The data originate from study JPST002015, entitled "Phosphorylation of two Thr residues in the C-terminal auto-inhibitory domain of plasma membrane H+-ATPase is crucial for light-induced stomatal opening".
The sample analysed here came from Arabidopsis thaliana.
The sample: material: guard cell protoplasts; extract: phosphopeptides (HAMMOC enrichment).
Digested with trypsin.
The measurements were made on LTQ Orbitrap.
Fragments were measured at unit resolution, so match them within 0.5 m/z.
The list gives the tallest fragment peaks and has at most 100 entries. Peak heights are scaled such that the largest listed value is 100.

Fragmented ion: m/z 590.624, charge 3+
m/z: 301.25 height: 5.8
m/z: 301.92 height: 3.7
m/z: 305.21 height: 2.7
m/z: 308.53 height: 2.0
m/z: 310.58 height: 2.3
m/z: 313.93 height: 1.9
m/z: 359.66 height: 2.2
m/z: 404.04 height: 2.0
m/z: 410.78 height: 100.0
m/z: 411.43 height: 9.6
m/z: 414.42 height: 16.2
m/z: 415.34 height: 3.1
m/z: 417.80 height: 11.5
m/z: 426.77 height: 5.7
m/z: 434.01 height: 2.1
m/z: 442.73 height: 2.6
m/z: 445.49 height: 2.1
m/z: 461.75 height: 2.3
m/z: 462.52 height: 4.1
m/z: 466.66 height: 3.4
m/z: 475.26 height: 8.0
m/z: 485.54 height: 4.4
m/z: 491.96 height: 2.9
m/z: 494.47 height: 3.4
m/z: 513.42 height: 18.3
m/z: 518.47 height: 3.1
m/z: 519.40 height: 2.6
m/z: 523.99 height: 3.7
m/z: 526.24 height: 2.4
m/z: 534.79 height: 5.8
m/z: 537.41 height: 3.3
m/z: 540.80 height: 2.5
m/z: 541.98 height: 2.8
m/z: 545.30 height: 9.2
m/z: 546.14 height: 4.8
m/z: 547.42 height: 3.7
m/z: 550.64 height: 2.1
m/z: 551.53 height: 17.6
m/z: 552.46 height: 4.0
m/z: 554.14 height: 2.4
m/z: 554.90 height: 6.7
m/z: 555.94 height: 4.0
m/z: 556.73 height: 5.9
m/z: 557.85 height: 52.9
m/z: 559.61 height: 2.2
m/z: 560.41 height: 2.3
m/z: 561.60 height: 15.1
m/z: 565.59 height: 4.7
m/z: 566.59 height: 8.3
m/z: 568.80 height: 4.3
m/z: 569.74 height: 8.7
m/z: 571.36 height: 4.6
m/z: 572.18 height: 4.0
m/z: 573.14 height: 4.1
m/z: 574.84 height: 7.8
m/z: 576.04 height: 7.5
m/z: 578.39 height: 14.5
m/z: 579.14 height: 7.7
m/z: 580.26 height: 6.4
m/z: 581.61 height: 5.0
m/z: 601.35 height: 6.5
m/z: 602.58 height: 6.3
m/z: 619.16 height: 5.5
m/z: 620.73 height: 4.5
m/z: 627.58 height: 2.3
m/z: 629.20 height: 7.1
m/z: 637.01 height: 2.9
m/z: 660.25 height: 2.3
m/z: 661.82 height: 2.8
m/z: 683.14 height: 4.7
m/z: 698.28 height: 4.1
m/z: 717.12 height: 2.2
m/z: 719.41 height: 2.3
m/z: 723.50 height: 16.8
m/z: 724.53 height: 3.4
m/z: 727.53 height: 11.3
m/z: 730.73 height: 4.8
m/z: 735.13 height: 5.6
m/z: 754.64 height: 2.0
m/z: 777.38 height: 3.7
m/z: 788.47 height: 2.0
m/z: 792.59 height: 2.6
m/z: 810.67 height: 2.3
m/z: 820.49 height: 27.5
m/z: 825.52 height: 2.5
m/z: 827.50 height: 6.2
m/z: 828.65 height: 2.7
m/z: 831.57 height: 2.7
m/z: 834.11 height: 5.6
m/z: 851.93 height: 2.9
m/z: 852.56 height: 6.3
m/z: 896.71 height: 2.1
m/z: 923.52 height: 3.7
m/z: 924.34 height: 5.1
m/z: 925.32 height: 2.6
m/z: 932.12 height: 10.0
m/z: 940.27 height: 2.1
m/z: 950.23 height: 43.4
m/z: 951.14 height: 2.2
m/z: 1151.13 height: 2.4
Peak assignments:
y5+	513.42
y7+ +PL	723.50
y8+ +P	820.49
y8++	410.78
b8+	950.23
b8-H3PO4++	426.77
precursor-H3PO4+++	557.85
y7+ 13C	724.53
b8+ 13C	951.14
Proposed peptides:
1. [Acetyl]-S[Phospho]THSSISQPPLPLAGR - possible, 40%
2. [Acetyl]-ST[Phospho]HSSISQPPLPLAGR - unlikely, 25%
3. [Acetyl]-STHS[Phospho]SISQPPLPLAGR - unlikely, 25%
4. [Acetyl]-STHSS[Phospho]ISQPPLPLAGR - unlikely, 10%